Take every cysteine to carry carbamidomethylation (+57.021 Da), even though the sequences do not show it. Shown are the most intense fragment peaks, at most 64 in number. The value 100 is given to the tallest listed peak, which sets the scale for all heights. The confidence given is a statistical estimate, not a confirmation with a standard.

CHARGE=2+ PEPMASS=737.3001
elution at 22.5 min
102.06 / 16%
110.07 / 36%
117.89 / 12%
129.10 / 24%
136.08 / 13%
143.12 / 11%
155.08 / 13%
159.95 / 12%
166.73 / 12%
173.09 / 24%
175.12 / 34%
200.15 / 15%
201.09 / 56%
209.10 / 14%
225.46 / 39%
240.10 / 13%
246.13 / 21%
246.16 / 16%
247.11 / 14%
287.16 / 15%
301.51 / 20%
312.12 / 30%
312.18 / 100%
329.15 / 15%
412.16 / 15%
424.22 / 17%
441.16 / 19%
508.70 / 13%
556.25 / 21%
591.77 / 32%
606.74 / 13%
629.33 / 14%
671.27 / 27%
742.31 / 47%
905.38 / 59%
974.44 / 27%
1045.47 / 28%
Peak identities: y1 175.12; y2 312.18; y4 556.25; y5 671.27; y6 742.31; y7 905.38; b3 312.12; b4 441.16; int. EA-CO 173.09; int. EA 201.09; int. AEQ 329.15; immonium E 102.06; immonium H 110.07; immonium Y 136.08
Matches:
  [Gln->pyro-Glu]-QEAEQYADEDHR [99%]
Precursor mass error: +3.5 ppm | Cleavages seen: 8 of 11 | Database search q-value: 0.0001 | Species: Streptomyces peucetius | Order not shown by the fragments: Q1-A3, E9-D10

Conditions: Sample organism: Streptomyces peucetius subsp. caesius. Proteins were digested with trypsin. Data were collected with HCD fragmentation on Q Exactive HF.